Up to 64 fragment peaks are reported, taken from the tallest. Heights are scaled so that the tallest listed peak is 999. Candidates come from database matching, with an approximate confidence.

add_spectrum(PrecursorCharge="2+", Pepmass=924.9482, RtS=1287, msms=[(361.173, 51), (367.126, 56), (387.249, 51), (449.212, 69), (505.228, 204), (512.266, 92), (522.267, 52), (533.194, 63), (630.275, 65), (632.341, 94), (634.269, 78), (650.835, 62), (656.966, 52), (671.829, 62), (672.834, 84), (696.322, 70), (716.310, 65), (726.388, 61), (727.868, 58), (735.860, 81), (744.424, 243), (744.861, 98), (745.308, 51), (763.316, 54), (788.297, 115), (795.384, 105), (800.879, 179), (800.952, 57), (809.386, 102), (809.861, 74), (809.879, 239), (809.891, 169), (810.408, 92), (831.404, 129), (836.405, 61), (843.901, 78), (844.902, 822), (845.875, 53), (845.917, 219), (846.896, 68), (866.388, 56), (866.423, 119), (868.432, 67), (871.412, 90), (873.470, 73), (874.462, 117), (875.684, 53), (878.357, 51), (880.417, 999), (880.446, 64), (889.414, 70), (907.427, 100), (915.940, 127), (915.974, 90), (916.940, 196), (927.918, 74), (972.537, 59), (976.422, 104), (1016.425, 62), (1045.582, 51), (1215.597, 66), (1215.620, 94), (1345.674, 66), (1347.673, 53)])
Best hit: FHKAFLEVNEEGSEAAA, probability 99%
Modified residues: none
Elemental formula: C82H121N21O28
Precursor error: +6.9 ppm
Backbone bonds with an ion: 10 of 16
Precursor neutral mass: 1847.882 Da
Stretches of unproven order: F1-L6, G12-S13
Peak labels:
361.173,y4
505.228,y6
634.269,y7
763.316,y8
976.422,y10
744.424,b6
873.470,b7
972.537,b8
1215.620,b10
672.834,b11 2+
744.861,b13 2+
809.386,b14 2+
844.902,b15 2+
880.417,b16 2+
745.308,y8-H2O
735.860,b13-H2O 2+
800.879,b14-NH3 2+
871.412,b16-H2O 2+
915.940,prec-H2O 2+
809.891,b14 2+ iso1

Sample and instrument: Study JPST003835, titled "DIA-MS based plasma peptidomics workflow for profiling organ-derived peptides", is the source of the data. Sample: Mus musculus. Endogenous peptide extraction from mouse plasma (6 µL equivalent) and organs (400 µg equivalent); timsTOF HT LC-MS with DDA and DIA acquisition; some liver DDA runs compare precursor charge ranges 1-5 and 2-5. Conditions of this sample: material: liver; extract: endogenous peptide extract. No enzymatic digestion preceded the measurement of these peptides. Data acquired on timsTOF HT.